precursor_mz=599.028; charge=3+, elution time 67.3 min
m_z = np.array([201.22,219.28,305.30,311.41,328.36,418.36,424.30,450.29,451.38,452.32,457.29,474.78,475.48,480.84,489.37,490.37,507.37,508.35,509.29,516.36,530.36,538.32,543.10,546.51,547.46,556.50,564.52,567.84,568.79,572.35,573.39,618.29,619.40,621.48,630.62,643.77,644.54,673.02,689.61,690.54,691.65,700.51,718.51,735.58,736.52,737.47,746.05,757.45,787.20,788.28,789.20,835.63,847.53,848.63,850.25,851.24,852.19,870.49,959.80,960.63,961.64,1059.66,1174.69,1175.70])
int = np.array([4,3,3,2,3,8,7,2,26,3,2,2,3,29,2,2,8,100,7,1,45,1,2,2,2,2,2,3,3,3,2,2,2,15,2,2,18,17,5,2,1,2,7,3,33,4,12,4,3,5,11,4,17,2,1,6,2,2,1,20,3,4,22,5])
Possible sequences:
- (+304.21)-LGGSVELVDIGK(+304.21)	0.99
Matched intensity: 77%
Bond coverage: 8 of 11
Neutral mass: 1794.062 Da
Residues whose order the peaks leave open: G2-S4, V5-E6
Annotated peaks:
y1: 451.38
y2: 508.35
y3: 621.48
y4: 736.52
y5: 835.63
y11^2: 689.61
b1: 418.36
b4: 619.40
b6: 847.53
b6^2: 424.30
b7: 960.63
b7^2: 480.84
b8: 1059.66
b8^2: 530.36
b9: 1174.69
b10^2: 644.54
b11^2: 673.02
y2-18: 490.37
b5-18: 700.51
y1+i: 452.32
y2+i: 509.29
y4+i: 737.47
b6+i: 848.63
b7+i: 961.64
b9+i: 1175.70

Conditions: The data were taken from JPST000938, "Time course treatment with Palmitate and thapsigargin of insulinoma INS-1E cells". Organism(s): Rattus rattus. Recorded for this sample: material: INS-1E insulinoma cells; strain: INS-1E. The proteins were cleaved with trypsin. Spectra were acquired by CID fragmentation; the instrument was LTQ Orbitrap Velos. The fragment scans are low resolution (about ±0.5 m/z).